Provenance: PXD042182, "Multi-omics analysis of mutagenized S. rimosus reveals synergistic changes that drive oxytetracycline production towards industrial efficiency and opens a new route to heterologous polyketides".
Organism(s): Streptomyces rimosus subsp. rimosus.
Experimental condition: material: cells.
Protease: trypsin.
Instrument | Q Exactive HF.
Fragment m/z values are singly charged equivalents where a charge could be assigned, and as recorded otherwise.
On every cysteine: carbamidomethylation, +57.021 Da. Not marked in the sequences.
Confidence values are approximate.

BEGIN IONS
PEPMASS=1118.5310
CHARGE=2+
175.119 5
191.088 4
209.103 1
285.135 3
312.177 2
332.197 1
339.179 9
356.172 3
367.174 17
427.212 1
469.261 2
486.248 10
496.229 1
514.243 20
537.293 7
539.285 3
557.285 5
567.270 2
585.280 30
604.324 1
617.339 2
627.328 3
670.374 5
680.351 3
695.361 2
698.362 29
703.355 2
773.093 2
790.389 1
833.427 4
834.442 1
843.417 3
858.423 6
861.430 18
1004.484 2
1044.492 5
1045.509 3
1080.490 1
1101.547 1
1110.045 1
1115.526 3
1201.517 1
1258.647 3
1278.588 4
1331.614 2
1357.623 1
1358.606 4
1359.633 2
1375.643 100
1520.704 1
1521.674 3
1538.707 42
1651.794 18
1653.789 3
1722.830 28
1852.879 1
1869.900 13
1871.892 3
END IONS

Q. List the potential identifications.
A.
1. ASAHFALYPYAGEYGTPQHR: 99%

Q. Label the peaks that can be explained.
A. y12 at 1375.643, y13 at 1538.707, b6 at 585.280, b7 at 698.362, y15 at 1722.830, b5 at 514.243, y14 at 1651.794, b8 at 861.430, b4 at 367.174, y16 at 1869.900, a5 at 486.248, a4 at 339.179, y4 at 537.293, y7 at 858.423, a7 at 670.374, y9 at 1044.492, y1 at 175.119, a6 at 557.285, y11 at 1278.588, y12-NH3 at 1358.606, y10 at 1115.526, b7-H2O at 680.351, AHF internal at 356.172, HF internal at 285.135, b8-H2O at 843.417, y13-NH3 at 1521.674, y6 at 695.361, b6-H2O at 567.270, y2 at 312.177, HFAL internal at 469.261, FAL internal at 332.197, y12-H2O at 1357.623, y16-NH3 at 1852.879, y13-H2O at 1520.704, AHFA internal at 427.212, b5-H2O at 496.229, AH internal at 209.103

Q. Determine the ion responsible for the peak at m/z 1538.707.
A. The identity of the m/z 1538.707 peak is y13: the last 13 residues (YPYAGEYGTPQHR), charge 1+.